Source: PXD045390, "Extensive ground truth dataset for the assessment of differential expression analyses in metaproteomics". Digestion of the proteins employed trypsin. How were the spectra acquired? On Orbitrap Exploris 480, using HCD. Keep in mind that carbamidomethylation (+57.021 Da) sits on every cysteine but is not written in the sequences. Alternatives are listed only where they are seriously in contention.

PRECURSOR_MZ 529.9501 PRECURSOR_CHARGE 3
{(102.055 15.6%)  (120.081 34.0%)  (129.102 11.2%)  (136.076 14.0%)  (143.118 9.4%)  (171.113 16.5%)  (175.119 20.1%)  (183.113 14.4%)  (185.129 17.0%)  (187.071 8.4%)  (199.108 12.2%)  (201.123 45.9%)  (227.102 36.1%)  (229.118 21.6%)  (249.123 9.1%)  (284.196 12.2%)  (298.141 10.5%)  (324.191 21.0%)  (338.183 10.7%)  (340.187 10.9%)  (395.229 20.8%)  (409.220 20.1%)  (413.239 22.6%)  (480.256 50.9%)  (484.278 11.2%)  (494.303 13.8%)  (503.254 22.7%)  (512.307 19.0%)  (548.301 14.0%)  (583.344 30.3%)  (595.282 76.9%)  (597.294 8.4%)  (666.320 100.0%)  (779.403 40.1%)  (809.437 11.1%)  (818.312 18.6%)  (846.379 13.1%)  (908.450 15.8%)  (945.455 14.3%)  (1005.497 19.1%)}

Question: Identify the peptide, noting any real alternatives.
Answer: EVLAVAPEIADAAYR (secure)

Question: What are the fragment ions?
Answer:
175.12: y_1
338.18: y_2
409.22: y_3
480.26: y_4
595.28: y_5
298.14: y_5++
666.32: y_6
779.40: y_7
908.45: y_8
1005.50: y_9
503.25: y_9++
229.12: b_2
413.24: b_4
512.31: b_5
583.34: b_6
809.44: b_8
324.19: b_3-H2O
395.23: b_4-H2O
102.06: a_1
201.12: a_2
143.12: internal-AV-CO
171.11: internal-AV
185.13: internal-LA
187.07: internal-AD
199.11: internal-PE-CO
227.10: internal-PE
284.20: internal-VLA
340.19: internal-PEI
136.08: imm. Y

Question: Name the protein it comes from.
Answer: Aldolase (RL1161, Q1MK52, Rhizobium johnstonii), residues 219 to 233.

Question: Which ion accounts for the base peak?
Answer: For m/z 666.320, the assignment is y_6: the last 6 residues (ADAAYR), charge 1+.